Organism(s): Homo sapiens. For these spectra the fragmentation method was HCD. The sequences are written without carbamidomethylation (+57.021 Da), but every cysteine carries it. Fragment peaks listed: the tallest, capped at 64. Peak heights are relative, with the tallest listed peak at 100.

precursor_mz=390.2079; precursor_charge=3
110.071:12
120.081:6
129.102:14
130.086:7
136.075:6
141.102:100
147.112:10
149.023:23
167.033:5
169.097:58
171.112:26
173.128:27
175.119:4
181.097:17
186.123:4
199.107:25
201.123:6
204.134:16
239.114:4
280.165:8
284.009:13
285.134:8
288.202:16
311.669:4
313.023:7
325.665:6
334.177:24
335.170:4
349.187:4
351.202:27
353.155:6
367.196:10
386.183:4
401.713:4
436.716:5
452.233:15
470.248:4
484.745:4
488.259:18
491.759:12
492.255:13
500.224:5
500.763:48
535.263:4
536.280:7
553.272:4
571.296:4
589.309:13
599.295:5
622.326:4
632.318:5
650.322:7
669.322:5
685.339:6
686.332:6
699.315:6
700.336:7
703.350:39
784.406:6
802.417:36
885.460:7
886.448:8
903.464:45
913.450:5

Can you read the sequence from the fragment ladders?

Precursor: m/z 390.2079; charge: 3+; neutral mass: 1167.602 Da.

y ions: C-terminus first, starting mass water plus a proton (19.018):
y1 147.112: +128.094 = K
y2 204.134: +57.022 = G
y3 351.202: +147.068 = F
y4 488.259: +137.057 = H
y5 589.309: +101.050 = T
y6 703.350: +114.041 = N
y7 802.417: +99.067 = V
y8 903.464: +101.047 = T
Beyond the last y ion, up to the whole peptide (MH+): 265.15 = maybe H + K; order not shown

From a start of one proton (1.007), the b ions read from the N-terminal end:
b2 169.097: +168.090 = maybe A + P; order not shown
b4 367.196: +198.099 = maybe P + T; order not shown

Across the two ladders, b 169.097 to the complement of y 903.464: 97.06 = P

The steps fix [168.090]PTVNTHFGK, where a mass stands for residues that they leave open.

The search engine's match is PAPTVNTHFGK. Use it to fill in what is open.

- PA: calculated 168.090, observed 168.090
The peptide's calculated mass is 1167.604 Da.

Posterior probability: 99%
Annotation:
- a2, 141.102
- b2, 169.097
- y9^2, 500.763
- y8, 903.464
- y6, 703.350
- y7, 802.417
- TV-28 internal, 173.128
- y3, 351.202
- PT-28 internal, 171.112
- PT internal, 199.107
- y3-17, 334.177
- y4, 488.259
- PT-18 internal, 181.097
- y2, 204.134
- y8^2, 452.233
- y1-18, 129.102
- y5, 589.309
- y9-18^2 iso1, 492.255
- imm H, 110.071
- y9-18^2, 491.759
- y1, 147.112
- b4, 367.196
- HF internal, 285.134
- y8-18, 885.460
- PTVNTH internal, 650.322
- y10^2, 536.280
- y1-17, 130.086
- TV internal, 201.123
- NTH internal, 353.155
- imm F, 120.081
- y7-18, 784.406
- y6-18, 685.339
- NTHF internal, 500.224
- b4-18, 349.187
- TH internal, 239.114
- y4-18, 470.248
- y2-18, 186.123
- THF internal, 386.183
- y5-18, 571.296
- y7^2, 401.713